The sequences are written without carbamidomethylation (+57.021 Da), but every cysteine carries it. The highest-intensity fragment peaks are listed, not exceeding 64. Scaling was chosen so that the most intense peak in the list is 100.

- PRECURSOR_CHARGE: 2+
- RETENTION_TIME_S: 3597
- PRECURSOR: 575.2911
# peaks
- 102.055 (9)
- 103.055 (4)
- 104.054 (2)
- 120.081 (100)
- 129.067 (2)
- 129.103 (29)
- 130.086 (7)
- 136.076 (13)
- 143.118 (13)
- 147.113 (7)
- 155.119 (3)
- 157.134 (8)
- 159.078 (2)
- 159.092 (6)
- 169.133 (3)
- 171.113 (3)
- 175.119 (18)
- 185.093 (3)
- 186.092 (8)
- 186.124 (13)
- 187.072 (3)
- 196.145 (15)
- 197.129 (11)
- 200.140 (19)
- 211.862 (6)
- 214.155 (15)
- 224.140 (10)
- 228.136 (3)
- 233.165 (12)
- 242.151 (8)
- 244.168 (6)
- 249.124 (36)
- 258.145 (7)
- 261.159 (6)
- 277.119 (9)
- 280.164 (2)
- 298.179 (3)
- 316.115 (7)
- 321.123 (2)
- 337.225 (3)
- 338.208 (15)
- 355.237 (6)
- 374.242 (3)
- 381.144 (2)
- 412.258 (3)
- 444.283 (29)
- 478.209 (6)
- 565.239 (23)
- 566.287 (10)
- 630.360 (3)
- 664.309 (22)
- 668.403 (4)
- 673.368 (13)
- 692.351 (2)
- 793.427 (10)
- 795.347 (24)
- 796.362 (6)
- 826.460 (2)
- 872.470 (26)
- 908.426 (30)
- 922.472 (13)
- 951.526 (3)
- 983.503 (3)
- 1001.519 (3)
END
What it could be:
1) QLLMVSGMDR | high, 99%
Mods: none | Chemical formula: C47H84N14O15S2 | Matched intensity: 27% | Cleavages seen: 6 of 9 | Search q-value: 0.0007 | From protein: Aspartate--tRNA ligase (aspS, Q183H4) | Stretches of unproven order: Q1-L2, G7-D9
Ion assignments:
imm(M)	104.054
y1	175.119
a2	214.155
b2-H2O	224.140
b2	242.151
b3-H2O	337.225
b3-NH3	338.208
b3	355.237
y4	478.209
y5	565.239
parent-H2O^2+	566.287
y6	664.309
y7	795.347
y8	908.426

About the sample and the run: The analysed material came from Clostridioides difficile 630. Recorded for this sample: strain: 630; material: spores; extract: total spore proteins, urea 8 M. The enzyme used for digestion was trypsin. The instrument in this experiment was Q Exactive HF; ions were fragmented by HCD.